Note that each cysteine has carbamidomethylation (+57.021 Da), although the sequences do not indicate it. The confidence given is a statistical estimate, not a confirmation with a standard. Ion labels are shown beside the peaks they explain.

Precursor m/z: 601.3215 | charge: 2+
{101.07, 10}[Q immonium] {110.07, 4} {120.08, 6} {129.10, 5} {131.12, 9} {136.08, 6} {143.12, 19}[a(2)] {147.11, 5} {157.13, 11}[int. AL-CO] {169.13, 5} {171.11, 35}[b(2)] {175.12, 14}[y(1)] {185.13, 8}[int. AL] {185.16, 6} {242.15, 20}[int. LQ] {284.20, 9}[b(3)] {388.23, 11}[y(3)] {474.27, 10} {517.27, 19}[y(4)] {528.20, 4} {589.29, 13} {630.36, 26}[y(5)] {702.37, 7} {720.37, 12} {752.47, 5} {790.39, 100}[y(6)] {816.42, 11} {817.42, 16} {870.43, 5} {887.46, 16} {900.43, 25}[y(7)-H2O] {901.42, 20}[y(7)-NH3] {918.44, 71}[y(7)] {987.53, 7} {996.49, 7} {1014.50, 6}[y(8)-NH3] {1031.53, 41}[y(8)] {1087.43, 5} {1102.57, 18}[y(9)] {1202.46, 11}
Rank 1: VALQCLENVR (very strong, 99%)
PTMs: only the fixed ones | Theoretical neutral mass: 1200.6285 Da | Precursor mass error: -0.0 ppm | From protein: Nuclear pore protein (NbNup93b, W6JLE2) | Position in protein: 816-825 | Residues the ladder does not order: N8-V9

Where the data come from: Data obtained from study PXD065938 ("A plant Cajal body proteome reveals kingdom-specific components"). Sample source (organism): Nicotiana benthamiana. The sample: material: leaf nuclear fractions and isolated Cajal bodies; extract: fluorescence-activated sorted nuclei and particles, crosslink reversed; method: label-free, Orbitrap Exploris 480, top20 HCD; pooled peak list. The proteins underwent trypsin digestion. Fragment peaks have been charge-reduced to 1+ wherever their charge could be determined.